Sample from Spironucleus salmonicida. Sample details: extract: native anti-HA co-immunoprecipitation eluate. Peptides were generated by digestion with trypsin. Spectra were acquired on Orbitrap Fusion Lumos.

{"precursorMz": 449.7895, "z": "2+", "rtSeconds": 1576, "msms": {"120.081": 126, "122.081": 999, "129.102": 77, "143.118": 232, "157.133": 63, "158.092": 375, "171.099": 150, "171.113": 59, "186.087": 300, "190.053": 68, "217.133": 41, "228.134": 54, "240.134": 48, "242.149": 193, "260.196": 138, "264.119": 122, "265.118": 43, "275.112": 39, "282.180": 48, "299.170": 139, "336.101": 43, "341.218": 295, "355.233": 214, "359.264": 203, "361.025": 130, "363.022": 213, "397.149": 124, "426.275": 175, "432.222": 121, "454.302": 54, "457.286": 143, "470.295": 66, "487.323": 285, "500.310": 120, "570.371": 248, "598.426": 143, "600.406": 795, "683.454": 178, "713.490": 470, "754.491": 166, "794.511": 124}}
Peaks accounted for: 129.10 -> y1-H2O, 158.09 -> a2, 186.09 -> b2, 260.20 -> y2, 299.17 -> b3, 341.22 -> internal IQV, 355.23 -> internal IIQ, 359.26 -> y3, 454.30 -> internal IIQV, 470.30 -> y4-NH3, 487.32 -> y4, 600.41 -> y5, 713.49 -> y6
Sequence: NAIIQVLK - very high
Modifications: none
Chemical formula: C41H75N11O11
Explained intensity: 45%
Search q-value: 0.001
From protein: Uncharacterized protein (SS50377_14875, V6LM55)
Organism: Spironucleus salmonicida
Order taken from the database: N1-A2, L7-K8